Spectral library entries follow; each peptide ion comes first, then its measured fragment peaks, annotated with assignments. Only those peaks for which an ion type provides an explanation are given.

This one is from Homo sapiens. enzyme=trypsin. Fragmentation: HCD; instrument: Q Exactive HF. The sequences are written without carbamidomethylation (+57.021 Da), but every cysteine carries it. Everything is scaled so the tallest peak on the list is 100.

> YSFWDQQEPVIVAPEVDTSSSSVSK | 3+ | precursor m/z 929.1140
120.081 (14) imm. F
129.102 (8) y1-H2O
130.086 (4) y1-NH3
136.076 (12) imm. Y
147.113 (7) y1
159.092 (7) imm. W
169.097 (5) internal AP
169.134 (18) internal PV-CO
185.165 (8) internal VI-CO
197.129 (15) internal PV
199.108 (10) internal EP-CO
213.160 (9) internal VI
227.103 (25) internal EP
234.145 (8) y2
298.139 (4) internal APE
310.212 (8) internal PVI
326.171 (9) internal EPV
380.161 (6) b3-H2O
441.198 (10) internal PEVD
480.319 (4) internal PVIVA
584.251 (5) b4
594.311 (6) y6
602.789 (5) y12-H2O 2+
611.793 (42) y12 2+
647.315 (7) y13 2+
647.813 (7) y13 2+ isotope
681.339 (10) y7
782.388 (16) y8
827.334 (5) b6
897.418 (23) y9
955.392 (8) b7
996.483 (21) y10
1066.427 (5) b8-H2O
1067.414 (5) b8-NH3
1084.436 (30) b8
1107.523 (5) y11-H2O
1125.526 (11) y11
1204.573 (8) y12-H2O
1222.579 (100) y12
1263.538 (5) b10-NH3
1280.558 (28) b10
1293.616 (18) y13
1392.686 (10) y14
1393.651 (11) b11
Certainty: 0.99